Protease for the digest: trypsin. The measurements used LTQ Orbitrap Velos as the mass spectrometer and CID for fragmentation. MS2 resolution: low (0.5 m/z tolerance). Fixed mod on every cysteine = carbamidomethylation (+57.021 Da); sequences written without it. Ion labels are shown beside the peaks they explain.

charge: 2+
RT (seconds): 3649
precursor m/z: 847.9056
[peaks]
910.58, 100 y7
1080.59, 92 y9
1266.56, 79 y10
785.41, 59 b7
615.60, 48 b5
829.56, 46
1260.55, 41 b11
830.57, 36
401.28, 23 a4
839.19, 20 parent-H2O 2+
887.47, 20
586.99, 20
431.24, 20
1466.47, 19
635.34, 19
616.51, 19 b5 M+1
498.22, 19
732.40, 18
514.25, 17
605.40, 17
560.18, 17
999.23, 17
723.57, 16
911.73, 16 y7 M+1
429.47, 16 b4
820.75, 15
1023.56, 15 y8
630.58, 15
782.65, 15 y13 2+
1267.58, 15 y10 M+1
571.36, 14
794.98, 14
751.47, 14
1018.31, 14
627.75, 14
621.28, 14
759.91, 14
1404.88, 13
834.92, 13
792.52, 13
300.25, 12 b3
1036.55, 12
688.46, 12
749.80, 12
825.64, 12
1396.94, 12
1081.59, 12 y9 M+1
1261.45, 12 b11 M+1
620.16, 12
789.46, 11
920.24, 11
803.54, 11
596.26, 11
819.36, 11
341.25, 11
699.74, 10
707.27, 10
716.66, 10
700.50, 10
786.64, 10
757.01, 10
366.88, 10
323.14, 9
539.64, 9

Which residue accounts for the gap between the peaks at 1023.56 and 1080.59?
The gap amounts to 57.03; the matching residue is glycine (G) at residue mass 57.02.

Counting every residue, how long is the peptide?
14 residues.

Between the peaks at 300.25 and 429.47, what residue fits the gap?
The spacing of 129.22 matches glutamate (E), whose residue mass is 129.04.

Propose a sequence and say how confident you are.
MPAEWGITMQDFLR (confidence 99%)

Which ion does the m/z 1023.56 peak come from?
m/z 1023.56 is due to y8, that is, the last 8 residues (ITMQDFLR), charge 1+.

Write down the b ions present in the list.
b3, b4, b5, b7 and b11.